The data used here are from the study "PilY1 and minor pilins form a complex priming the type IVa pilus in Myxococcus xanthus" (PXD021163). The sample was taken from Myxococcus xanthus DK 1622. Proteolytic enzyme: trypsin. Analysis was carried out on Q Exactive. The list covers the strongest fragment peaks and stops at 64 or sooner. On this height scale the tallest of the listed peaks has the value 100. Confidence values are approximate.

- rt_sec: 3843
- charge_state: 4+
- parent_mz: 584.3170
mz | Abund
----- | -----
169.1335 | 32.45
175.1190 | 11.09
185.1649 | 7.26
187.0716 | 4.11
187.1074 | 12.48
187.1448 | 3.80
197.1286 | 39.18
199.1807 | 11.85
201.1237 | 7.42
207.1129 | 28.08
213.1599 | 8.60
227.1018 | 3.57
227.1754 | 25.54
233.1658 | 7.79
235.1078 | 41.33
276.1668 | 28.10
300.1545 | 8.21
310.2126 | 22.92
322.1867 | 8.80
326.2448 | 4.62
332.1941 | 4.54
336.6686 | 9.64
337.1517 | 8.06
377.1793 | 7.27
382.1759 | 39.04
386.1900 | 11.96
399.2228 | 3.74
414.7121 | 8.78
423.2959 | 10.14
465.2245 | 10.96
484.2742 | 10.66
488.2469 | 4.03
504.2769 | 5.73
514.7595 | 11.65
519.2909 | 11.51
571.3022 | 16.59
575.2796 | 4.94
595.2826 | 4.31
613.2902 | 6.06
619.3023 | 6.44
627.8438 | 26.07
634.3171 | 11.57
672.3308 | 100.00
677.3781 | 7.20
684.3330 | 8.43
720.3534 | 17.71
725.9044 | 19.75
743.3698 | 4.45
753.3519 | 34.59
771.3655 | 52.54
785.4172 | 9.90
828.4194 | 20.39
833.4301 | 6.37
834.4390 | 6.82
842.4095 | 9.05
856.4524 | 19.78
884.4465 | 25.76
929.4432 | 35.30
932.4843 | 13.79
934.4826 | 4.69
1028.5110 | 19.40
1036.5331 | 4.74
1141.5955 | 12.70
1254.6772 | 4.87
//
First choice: ERPETASLPVILVSAHDSSVAR
Reliability: 99%
Runners-up: none in contention
Chemical formula: C100H168N30O34 | Calculated monoisotopic mass: 2333.2339 Da | Bond coverage: 13 of 21 | Protein: histidine kinase (MXAN_6029, Q1CZK9) | Residues: 656-677 | Taxon: Myxococcus xanthus | Observed mass: 2333.239 Da
Annotated peaks:
ion	m/z
b7	771.3655
y9	929.4432
b7-18	753.3519
y12^2	627.8438
b8	884.4465
internal LPV	310.2126
a8	856.4524
y14^2	725.9044
y10	1028.5110
y11^2	571.3022
y11	1141.5955
b7^2	386.1900
y10^2	514.7595
y6	634.3171
y5	519.2909
y1	175.1190
y9^2	465.2245
y14^3	484.2742
internal LPVI	423.2959
y8	842.4095
b6	684.3330
b7-18^2	377.1793
y13^2	677.3781
b5	613.2902
y12	1254.6772
b20-17^2	1036.5331
internal VIL	326.2448
a7	743.3698
b5-18	595.2826
Apparently also in the isolation window: SFFLPSPDTR, 2+, precursor 583.79. Ions: b2 235.1078, y2 276.1668, b3 382.1759, y4 488.2469, y5 575.2796, y6 672.3308, y7 785.4172, y8 932.4843